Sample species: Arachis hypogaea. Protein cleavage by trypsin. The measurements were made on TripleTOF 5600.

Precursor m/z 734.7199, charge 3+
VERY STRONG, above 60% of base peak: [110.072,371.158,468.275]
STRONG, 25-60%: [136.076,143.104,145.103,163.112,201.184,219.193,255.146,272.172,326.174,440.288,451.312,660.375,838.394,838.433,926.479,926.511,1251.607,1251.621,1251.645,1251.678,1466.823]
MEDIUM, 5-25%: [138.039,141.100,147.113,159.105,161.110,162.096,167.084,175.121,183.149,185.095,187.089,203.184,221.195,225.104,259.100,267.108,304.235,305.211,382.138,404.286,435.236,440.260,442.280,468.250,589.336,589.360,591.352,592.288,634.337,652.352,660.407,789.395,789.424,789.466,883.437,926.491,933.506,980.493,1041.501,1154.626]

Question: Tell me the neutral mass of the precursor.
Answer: Multiplying (m/z − 1.00728) by 3 gives a neutral mass of 2201.138 Da.

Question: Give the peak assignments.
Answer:
110.072	imm(H)
136.076	imm(Y)
175.121	y(1)
255.146	y(2)-NH3
272.172	y(2)
305.211	whole tag
371.158	int. PSAD
382.138	int. DHE
440.288	a(1)
442.280	y(4)
468.275	b(1)
589.336	y(5)
652.352	b(3)
660.375	y(6)
789.424	y(7)
838.433	b(5)
926.479	y(8)
933.506	b(6)-H2O
1041.501	y(9)
1251.645	y(11)

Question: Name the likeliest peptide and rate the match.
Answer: (itraq8)-YPSADIPLDHEAFAVPR
Confidence: near certain
Also possible: none found

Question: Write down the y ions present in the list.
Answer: y1, y2, y4, y5, y6, y7, y8, y9 and y11.

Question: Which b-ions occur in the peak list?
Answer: b1, b3 and b5.

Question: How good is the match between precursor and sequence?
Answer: That is an error of -2.0 ppm, since the calculated m/z is 734.7214.